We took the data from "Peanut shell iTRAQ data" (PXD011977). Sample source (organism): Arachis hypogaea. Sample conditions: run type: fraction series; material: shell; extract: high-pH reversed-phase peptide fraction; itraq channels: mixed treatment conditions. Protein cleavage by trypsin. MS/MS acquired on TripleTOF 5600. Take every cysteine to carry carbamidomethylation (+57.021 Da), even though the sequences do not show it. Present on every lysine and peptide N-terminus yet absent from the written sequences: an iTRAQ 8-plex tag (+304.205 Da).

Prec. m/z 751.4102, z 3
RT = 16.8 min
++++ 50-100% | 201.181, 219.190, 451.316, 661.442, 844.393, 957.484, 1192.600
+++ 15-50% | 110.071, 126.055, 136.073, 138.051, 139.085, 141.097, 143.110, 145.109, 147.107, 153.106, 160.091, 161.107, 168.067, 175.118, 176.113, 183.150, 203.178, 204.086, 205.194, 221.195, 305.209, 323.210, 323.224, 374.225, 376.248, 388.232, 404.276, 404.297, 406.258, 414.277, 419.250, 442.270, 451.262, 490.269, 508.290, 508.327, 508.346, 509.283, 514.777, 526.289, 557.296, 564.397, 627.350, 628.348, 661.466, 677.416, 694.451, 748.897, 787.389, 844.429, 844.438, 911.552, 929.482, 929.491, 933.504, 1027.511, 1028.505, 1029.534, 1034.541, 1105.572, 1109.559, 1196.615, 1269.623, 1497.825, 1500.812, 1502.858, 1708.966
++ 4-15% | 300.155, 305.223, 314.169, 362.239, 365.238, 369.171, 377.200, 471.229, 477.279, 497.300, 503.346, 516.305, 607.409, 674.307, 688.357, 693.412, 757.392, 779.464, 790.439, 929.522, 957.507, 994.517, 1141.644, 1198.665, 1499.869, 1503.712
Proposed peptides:
1. HGQCGIAIEASYPIK - 0.99
Elemental formula: C86[13C]14H162N26[15N]2O28S
Cleavages seen: 10 of 14
Residues whose order the peaks leave open: G2-Q3, I8-A10, S11-Y12
Assignments: 451.32 = y1 +K | 564.40 = y2 +I | 661.47 = y3 +P | 911.55 = y5 +SY | 442.27 = b1 +H | 627.35 = b3 +GQ | 787.39 = b4 +C | 844.39 = b5 +G | 957.48 = b6 +I | 1028.51 = b7 +A | 414.28 = a1 | 929.49 = a6 | 110.07 = Imm-H | 136.07 = Imm-Y